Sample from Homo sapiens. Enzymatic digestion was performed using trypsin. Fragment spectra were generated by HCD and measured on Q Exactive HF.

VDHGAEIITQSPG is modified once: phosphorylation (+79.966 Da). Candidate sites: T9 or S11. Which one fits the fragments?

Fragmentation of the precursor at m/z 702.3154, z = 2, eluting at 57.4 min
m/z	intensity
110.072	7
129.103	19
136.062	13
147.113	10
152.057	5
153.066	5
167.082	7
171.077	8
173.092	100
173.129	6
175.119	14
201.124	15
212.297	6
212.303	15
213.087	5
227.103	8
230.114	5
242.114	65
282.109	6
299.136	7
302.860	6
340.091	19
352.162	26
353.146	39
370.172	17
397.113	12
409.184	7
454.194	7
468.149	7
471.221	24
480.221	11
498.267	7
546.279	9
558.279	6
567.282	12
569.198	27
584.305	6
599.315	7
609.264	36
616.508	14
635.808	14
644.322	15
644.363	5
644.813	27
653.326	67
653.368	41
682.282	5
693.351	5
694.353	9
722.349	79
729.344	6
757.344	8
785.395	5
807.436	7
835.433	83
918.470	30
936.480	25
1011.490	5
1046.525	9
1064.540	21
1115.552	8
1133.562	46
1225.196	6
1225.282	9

Modification site S11, peptide VDHGAEIITQS(+79.97)PG. Modification at S11 explains y3 at 340.091, b9 at 936.480 and b10 at 1064.540; modification at T9 does not.

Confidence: secure, 99%
Fragment matches: y2 at 173.092, y3 at 340.091, y4 at 468.149, y5 at 569.198, y6 at 682.282, b3 at 352.162, b4 at 409.184, b5 at 480.221, b6 at 609.264, b7 at 722.349, b8 at 835.433, b9 at 936.480, b10 at 1064.540, y3-H3PO4 at 242.114, y4-H3PO4 at 370.172, y5-H3PO4 at 471.221, y6-H3PO4 at 584.305, y11-H3PO4^2 at 546.279, b9-H2O at 918.470, b10-H2O at 1046.525, b11-H3PO4 at 1133.562, b11-H3PO4^2 at 567.282, a7 at 694.353, a8 at 807.436, precursor-H3PO4^2 at 653.326, internal TQ at 230.114, internal TQS(+79.97) at 397.113, immonium H at 110.072